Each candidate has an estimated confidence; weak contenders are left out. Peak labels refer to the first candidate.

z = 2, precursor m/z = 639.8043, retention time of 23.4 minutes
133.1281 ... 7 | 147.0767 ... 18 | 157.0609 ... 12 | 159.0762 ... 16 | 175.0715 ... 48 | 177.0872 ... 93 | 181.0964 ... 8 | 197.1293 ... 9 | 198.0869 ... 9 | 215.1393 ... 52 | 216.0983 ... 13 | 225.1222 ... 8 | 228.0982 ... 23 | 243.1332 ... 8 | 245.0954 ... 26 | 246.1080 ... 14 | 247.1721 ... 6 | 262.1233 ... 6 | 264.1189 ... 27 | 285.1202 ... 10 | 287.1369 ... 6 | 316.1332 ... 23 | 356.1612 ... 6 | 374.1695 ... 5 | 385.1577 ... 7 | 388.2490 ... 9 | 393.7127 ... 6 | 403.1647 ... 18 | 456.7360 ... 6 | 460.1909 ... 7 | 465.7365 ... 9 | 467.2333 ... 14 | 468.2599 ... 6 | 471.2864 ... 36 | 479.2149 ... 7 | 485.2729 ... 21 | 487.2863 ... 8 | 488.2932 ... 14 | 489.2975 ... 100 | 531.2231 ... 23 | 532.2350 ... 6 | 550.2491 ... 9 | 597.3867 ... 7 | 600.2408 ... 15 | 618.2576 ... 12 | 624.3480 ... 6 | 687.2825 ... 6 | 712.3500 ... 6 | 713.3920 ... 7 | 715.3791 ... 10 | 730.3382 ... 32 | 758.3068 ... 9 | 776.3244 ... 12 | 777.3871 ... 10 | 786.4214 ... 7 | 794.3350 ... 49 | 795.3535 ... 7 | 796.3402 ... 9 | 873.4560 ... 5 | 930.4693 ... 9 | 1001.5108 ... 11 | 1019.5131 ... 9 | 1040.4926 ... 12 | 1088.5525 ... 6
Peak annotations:
y2-H2O 159.0762
y2 177.0872
int(ASG-H2O) 198.0869
a2 215.1393
int(ASG) 216.0983
b2-H2O 225.1222
b2 243.1332
y3-H2O 246.1080
y3 264.1189
int(ASGA) 287.1369
int(PM(+15.99)A) 316.1332
y5-H2O 374.1695
int(PM(+15.99)AS) 403.1647
y6 479.2149
b3 485.2729
int(PM(+15.99)ASGA) 531.2231
y7-H2O 532.2350
y7 550.2491
y9-CH4SO 730.3382
y9-H2O 776.3244
y9 794.3350
Possible peptides:
  ELK(+114.04)PM(+15.99)ASGASSA 99%
Error: +1.5 ppm | Matched intensity: 44% | From protein: Choline transporter-like protein 1 (SLC44A1, Q8WWI5) | Protein positions: 646-657 | Taxon: Homo sapiens | Observed mass: 1277.594 Da | Order not shown by the fragments: E1-L2, P4-M5, S7-A9, S11-A12

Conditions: The material is from Homo sapiens. Recorded for this sample: strain: HAP1; material: cells; dose: 5 µM; time: 4 hours; extract: diGly (ubiquitin remnant) peptide enrichment. Protease for the digest: trypsin. Fragmentation was carried out by HCD, with Q Exactive Plus as the instrument.